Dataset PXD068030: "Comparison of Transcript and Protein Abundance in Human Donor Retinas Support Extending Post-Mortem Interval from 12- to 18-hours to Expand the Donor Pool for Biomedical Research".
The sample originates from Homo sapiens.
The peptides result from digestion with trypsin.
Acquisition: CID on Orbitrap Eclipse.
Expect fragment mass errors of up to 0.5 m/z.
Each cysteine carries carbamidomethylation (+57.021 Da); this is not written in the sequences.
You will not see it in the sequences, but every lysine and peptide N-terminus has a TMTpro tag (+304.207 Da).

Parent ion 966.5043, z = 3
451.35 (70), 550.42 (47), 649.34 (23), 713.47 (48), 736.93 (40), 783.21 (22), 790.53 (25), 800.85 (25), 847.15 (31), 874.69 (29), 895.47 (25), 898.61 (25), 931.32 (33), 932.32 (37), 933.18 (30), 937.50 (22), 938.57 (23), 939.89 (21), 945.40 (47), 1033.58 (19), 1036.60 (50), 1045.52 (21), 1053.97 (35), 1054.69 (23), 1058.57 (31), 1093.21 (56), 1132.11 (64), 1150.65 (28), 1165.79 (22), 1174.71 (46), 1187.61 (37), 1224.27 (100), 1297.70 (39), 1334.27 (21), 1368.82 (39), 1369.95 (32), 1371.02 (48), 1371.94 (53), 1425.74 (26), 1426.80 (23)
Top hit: IVQYEVNFQDGIDCGGAYIK
Posterior probability: 90%
Modifications: only the fixed ones; Chemical formula: C118[13C]14H203N27[15N]4O39S; Mass error: -0.5 ppm; Matched intensity: 45%; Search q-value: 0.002; Taxon: Homo sapiens; Precursor neutral mass: 2896.491 Da; Cleavage: one end was not made by the enzyme
Identified fragments:
1224.27 b19++
451.35 y1
1036.60 b6
736.93 y11++
1297.70 b8
1187.61 y8
931.32 y14++
847.15 b12-H2O++
874.69 y13++
1150.65 b7
1425.74 b9
800.85 y12++
895.47 y6-NH3
790.53 b11-H2O++ or b4-H2O
1426.80 b9 isotope
649.34 b8++
937.50 b5
1045.52 y16++